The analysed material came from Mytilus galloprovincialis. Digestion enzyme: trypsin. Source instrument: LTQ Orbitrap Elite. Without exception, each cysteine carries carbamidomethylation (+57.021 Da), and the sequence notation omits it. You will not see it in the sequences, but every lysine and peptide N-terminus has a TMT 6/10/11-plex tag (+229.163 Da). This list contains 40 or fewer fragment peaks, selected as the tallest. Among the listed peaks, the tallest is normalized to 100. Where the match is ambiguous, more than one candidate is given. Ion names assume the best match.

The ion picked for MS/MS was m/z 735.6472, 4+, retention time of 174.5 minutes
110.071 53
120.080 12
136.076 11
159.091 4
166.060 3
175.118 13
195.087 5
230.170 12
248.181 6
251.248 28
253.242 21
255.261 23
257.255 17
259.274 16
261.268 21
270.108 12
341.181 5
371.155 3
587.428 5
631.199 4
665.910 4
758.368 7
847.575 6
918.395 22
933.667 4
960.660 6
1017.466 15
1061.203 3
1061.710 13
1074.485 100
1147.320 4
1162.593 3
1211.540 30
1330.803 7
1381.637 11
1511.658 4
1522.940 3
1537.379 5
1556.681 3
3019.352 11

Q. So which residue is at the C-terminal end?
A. Arginine, symbol R.

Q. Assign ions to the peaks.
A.
175.118  y1 +R
758.368  y5
918.395  y6 +C
1017.466  y7 +V
1074.485  y8 +G
1211.540  y9 +H
1381.637  y11 +GL
587.428  b1 +K
847.575  b3 +LF
960.660  b4 +I
1061.710  b5 +T
1330.803  b8 +PGD
665.910  b8^2
195.087  internal HG
270.108  internal PGD
371.155  internal TPGD
631.199  internal CCYF
110.071  H immonium
120.080  F immonium
136.076  Y immonium
230.170  whole tag

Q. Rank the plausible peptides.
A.
* KLFITPGDVEGLHGVCCYFLR, 0.99

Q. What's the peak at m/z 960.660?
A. Ion b4 is the peak at m/z 960.660: the first 4 residues (KLFI), charge 1+.